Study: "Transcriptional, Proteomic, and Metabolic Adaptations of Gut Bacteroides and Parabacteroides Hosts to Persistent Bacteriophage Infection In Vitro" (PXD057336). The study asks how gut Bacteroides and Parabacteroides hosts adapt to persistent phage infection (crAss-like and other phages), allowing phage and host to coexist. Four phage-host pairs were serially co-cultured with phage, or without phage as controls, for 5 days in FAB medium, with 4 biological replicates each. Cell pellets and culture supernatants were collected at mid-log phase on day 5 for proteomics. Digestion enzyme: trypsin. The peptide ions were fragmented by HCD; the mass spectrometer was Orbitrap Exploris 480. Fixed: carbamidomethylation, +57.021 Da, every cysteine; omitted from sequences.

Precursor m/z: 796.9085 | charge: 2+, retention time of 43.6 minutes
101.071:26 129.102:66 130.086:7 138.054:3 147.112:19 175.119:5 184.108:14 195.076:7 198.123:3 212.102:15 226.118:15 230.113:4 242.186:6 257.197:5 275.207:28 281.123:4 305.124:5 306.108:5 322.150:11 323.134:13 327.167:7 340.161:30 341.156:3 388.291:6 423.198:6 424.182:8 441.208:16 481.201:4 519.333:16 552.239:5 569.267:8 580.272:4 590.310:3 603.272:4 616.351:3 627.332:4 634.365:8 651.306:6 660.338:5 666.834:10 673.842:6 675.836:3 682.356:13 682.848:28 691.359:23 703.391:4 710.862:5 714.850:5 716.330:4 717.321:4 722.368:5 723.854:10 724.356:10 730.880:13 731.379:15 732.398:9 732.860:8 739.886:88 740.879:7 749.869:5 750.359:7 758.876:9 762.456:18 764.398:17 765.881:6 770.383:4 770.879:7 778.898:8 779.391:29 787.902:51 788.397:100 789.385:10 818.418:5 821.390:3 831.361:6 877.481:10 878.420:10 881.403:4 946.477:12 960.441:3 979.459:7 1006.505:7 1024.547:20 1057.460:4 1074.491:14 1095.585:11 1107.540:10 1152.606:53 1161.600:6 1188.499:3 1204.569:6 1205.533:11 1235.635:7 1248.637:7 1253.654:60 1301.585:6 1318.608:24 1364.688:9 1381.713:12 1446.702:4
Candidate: NPQTGAFDKDMLKK (confidence 99%)
PTMs: none
Theoretical neutral mass: 1591.8028 Da
Mass error: -0.2 ppm
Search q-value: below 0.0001
Precursor neutral mass: 1591.802 Da
Stretches of unproven order: K9-D10
Identified fragments: 147.112 [y1 +K], 275.207 [y2 +K], 388.291 [y3 +L], 519.333 [y4 +M], 762.456 [y6 +KD], 877.481 [y7 +D], 1024.547 [y8 +F], 1095.585 [y9 +A], 1152.606 [y10 +G], 1253.654 [y11 +T], 627.332 [y11(2+)], 1381.713 [y12 +Q], 691.359 [y12(2+)], 739.886 [y13(2+) +P], 212.102 [b2 +NP], 340.161 [b3 +Q], 441.208 [b4 +T], 569.267 [b6 +GA], 716.330 [b7 +F], 831.361 [b8 +D], 1074.491 [b10 +KD], 1205.533 [b11 +M], 1318.608 [b12 +L], 1446.702 [b13 +K], 723.854 [b13(2+)], 129.102 [y1-H2O], 130.086 [y1-NH3], 257.197 [y2-H2O], 616.351 [y5-H2O], 1235.635 [y11-H2O], 1364.688 [y12-NH3], 682.356 [y12-H2O(2+)], 682.848 [y12-NH3(2+)], 730.880 [y13-H2O(2+)], 731.379 [y13-NH3(2+)], 195.076 [b2-NH3], 322.150 [b3-H2O], 323.134 [b3-NH3], 423.198 [b4-H2O], 424.182 [b4-NH3], 481.201 [b5-NH3], 552.239 [b6-NH3], 1057.460 [b10-NH3], 1188.499 [b11-NH3], 1301.585 [b12-NH3], 714.850 [b13-H2O(2+)], 184.108 [a2], 787.902 [parent-H2O(2+)], 788.397 [parent-NH3(2+)], 198.123 [int PQ-CO], 226.118 [int PQ], 230.113 [int QT], 242.186 [int LK], 327.167 [int PQT], 101.071 [immonium Q], 724.356 [b13(2+)+i]